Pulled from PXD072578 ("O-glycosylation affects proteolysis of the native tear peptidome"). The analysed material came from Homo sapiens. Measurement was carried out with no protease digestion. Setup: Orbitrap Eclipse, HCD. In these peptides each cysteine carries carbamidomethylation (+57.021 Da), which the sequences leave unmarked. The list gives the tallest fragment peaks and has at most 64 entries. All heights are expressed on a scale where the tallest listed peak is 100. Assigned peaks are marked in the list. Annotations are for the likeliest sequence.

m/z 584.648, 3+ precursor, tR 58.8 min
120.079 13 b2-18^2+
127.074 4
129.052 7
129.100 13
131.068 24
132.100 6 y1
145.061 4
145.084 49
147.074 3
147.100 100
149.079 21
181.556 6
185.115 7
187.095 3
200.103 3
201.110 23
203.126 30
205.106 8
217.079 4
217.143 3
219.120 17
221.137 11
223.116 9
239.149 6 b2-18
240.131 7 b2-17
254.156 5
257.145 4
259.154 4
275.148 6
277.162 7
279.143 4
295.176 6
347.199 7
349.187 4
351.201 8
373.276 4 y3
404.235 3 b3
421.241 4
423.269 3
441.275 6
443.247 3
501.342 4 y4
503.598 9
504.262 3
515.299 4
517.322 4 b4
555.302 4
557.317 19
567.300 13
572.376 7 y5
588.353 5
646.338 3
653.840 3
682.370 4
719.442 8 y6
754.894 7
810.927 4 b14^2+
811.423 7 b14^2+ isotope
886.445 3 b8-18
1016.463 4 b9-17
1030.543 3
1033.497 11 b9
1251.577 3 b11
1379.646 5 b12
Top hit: KQFIENGSEFAQKLL - 99%
PTMs: none | Molecular formula: C80H126N20O24 | Share of listed intensity explained: 17% | From protein: Extracellular glycoprotein lacritin (LACRT, Q9GZZ8) | Neutral mass: 1750.922 Da | Order not shown by the fragments: K1-F3, E5-E9, K13-L14